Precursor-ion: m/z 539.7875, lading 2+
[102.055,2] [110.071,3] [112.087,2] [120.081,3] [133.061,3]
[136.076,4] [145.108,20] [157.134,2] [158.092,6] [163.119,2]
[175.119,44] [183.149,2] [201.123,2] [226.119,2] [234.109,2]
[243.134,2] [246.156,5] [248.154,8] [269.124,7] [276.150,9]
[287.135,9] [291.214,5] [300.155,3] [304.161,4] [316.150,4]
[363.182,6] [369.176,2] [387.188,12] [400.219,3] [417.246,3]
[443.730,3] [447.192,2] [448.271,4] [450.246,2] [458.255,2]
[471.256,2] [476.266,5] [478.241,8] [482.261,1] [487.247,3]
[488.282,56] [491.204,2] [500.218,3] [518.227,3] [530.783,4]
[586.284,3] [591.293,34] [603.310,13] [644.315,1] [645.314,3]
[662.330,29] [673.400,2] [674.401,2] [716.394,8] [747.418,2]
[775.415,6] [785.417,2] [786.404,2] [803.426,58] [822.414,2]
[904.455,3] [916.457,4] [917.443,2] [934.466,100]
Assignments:
* 803.426 = y7+
* 488.282 = y4+
* 175.119 = y1+
* 591.293 = b4+
* 662.330 = b5+
* 145.108 = whole tag
* 603.310 = y5+
* 387.188 = int. SLDA
* 276.150 = b1+
* 287.135 = y2-NH3+
* 716.394 = y6+
* 248.154 = a1+
* 158.092 = y1-NH3+
* 363.182 = b2+
* 775.415 = b6+
* 476.266 = b3+
* 448.271 = a3+
* 316.150 = int. SLD
* 530.783 = precursor-H2O++
* 304.161 = y2+
* 400.219 = y3-NH3+
* 904.455 = b7+
* 417.246 = y3+
* 300.155 = int. LDA
* 586.284 = y5-NH3+
* 112.087 = imm. R-NH3
* 102.055 = imm. E
* 201.123 = int. SL
* 243.134 = int. IE
* 458.255 = b3-H2O+
* 471.256 = y4-NH3+
* 785.417 = y7-H2O+
* 786.404 = y7-NH3+
* 747.418 = a6+
* 644.315 = b5-H2O+
Match: (itraq4)-MSLDAIER
Probability correct: 0.99
PTMs: an iTRAQ 4-plex tag on the N-terminus; Theoretical neutral mass: 1077.5610 Da; Share of listed intensity explained: 67%; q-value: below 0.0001; From protein: Carnitine O-palmitoyltransferase 1, muscle isoform (Cpt1b, Q924X2); Taxon: Mus musculus; Order not shown by the fragments: none

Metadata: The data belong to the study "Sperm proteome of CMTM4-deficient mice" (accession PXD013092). Sample source (organism): Mus musculus. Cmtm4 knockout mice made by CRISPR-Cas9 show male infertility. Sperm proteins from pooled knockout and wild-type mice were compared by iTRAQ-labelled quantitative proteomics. Sample details: material: sperm; itraq mix: Cmtm4 knockout and wild type. Proteolysis was carried out with trypsin. Acquisition was done on Q Exactive.